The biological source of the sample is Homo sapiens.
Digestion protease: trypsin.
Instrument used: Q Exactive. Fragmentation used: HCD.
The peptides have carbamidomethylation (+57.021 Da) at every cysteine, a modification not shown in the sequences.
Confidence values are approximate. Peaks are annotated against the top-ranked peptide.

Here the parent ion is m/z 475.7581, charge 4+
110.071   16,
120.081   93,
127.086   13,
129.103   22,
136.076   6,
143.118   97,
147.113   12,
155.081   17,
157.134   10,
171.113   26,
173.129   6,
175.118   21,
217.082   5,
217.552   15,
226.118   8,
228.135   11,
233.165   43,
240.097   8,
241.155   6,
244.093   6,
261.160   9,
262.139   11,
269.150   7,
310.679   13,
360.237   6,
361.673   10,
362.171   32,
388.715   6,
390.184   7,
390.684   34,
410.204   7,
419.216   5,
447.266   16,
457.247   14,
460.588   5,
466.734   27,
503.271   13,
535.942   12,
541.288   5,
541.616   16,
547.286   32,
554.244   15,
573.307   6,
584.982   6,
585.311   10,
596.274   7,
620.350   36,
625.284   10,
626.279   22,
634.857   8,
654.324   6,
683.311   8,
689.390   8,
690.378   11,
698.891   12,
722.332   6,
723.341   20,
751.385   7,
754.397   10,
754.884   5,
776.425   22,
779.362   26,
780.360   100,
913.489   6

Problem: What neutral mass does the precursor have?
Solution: 1899.003 Da, the result of (m/z minus 1.00728) times 4.

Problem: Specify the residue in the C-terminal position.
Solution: That is arginine (R).

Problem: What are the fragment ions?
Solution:
175.118 → y1+
360.237 → y3+
447.266 → y4+
689.390 → y6+
776.425 → y7+
388.715 → y7++
913.489 → y8+
457.247 → y8++
634.857 → y11++
698.891 → y12++
547.286 → y14+++
584.982 → y15+++
261.160 → b2+
690.378 → y12-NH3++
754.397 → y13-H2O++
754.884 → y13-NH3++
233.165 → a2+
110.071 → imm. H
120.081 → imm. F
585.311 → y15+++ M+1

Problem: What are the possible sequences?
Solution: {"FLNEQKNLHSEISGKR": "99%"}

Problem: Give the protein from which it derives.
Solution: Desmoplakin (DSP, P15924), residues 926 to 941.

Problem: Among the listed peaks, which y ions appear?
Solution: y1, y3, y4, y6, y7, y8, y11, y12, y14 and y15.

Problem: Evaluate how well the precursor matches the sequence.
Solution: Compared with the calculated m/z (475.7563), the error amounts to +3.7 ppm.